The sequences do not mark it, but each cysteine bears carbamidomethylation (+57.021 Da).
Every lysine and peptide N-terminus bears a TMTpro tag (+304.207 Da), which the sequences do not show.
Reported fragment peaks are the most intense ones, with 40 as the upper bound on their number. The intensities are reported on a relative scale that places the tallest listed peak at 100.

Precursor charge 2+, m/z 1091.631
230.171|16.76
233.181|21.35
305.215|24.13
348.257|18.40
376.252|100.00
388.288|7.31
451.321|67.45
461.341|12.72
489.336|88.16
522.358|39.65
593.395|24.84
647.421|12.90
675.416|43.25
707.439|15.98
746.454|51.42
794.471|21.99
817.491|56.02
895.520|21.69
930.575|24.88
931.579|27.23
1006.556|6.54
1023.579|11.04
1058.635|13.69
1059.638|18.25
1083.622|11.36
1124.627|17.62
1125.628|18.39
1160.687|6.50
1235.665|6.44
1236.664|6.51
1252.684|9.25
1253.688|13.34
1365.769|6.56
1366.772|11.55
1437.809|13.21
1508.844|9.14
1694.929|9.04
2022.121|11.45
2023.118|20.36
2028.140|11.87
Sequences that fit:
  AIWAALQTQTSNAAK	99%
PTMs: only the fixed ones
Formula: C85[13C]14H162N22[15N]4O28
Intensity explained: 82%
Backbone bonds with an ion: 14 of 14
Protein match: UDP-glucose:glycoprotein glucosyltransferase 1 (UGGT1, Q9NYU2)
Residues: 813-827
Taxon: Homo sapiens
Neutral mass: 2181.247 Da
Residues the ladder does not order: none
Annotated peaks: 305.215 tag ion; 348.257 a1; 376.252 b1; 451.321 y1; 461.341 a2; 489.336 b2; 522.358 y2; 593.395 y3; 647.421 a3; 675.416 b3; 707.439 y4; 746.454 b4; 794.471 y5; 817.491 b5; 895.520 y6; 930.575 b6; 931.579 b6 iso1; 1006.556 y7-NH3; 1023.579 y7; 1058.635 b7; 1124.627 y8; 1125.628 y8 iso1; 1235.665 y9-NH3; 1236.664 y9-NH3 iso1; 1252.684 y9; 1253.688 y9 iso1; 1365.769 y10

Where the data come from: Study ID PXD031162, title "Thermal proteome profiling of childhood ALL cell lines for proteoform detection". The analysed material came from Homo sapiens. Recorded for this sample: material: cells; health: childhood B cell precursor acute lymphoblastic leukemia; extract: soluble protein after heat treatment; fraction: 56. Enzyme: trypsin. Fragmentation by HCD; spectra measured on Q Exactive HF.